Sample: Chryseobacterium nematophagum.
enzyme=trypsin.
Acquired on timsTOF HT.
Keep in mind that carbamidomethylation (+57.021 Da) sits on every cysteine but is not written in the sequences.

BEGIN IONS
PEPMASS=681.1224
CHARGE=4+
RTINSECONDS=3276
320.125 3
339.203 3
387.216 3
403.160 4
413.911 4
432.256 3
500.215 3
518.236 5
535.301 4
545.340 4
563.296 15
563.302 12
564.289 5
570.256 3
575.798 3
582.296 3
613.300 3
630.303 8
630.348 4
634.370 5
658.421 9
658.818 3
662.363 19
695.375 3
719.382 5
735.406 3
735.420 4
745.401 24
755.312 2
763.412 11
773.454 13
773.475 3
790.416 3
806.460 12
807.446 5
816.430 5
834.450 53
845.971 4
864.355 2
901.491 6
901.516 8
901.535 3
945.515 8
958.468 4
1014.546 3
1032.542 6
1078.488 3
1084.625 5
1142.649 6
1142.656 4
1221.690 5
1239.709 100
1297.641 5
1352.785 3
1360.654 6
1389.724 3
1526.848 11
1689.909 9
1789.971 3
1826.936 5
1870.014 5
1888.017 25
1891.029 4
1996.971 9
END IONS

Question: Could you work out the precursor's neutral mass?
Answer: The m/z less the proton mass (1.00728), all multiplied by 4, is 2720.460 Da.

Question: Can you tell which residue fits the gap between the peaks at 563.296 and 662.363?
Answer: The two peaks differ by 99.067; this matches valine (V), residue mass 99.068.

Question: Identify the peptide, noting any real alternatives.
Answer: RFTGTVTAPTYSSIPGALQDILKER - 0.99

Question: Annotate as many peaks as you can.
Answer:
  432.26 y3
  545.34 y4
  658.42 y5
  773.45 y6
  901.52 y7
  1142.66 y10
  1239.71 y11
  413.91 y11^3+
  1352.79 y12
  1526.85 y14
  1689.91 y15
  1888.02 y17
  563.30 b5
  662.36 b6
  763.41 b7
  834.45 b8
  1032.54 b10
  790.42 b15^2+
  1221.69 y11-18
  1870.01 y17-18
  387.22 b3-18
  745.40 b7-18
  816.43 b8-18
  1014.55 b10-18
  535.30 a5
  634.37 a6
  735.42 a7
  339.20 internal IPGA

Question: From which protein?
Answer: RagB/SusD family nutrient uptake outer membrane protein (D1631_01790, A0A3M7TBE5), residues 443 to 467 (other genes whose proteins hold it: 1).

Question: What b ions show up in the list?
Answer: b5, b6, b7, b8, b10 and b15.

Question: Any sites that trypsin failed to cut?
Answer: 2 (after R1 and K23).

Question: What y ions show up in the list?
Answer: y3, y4, y5, y6, y7, y10, y11, y12, y14, y15 and y17.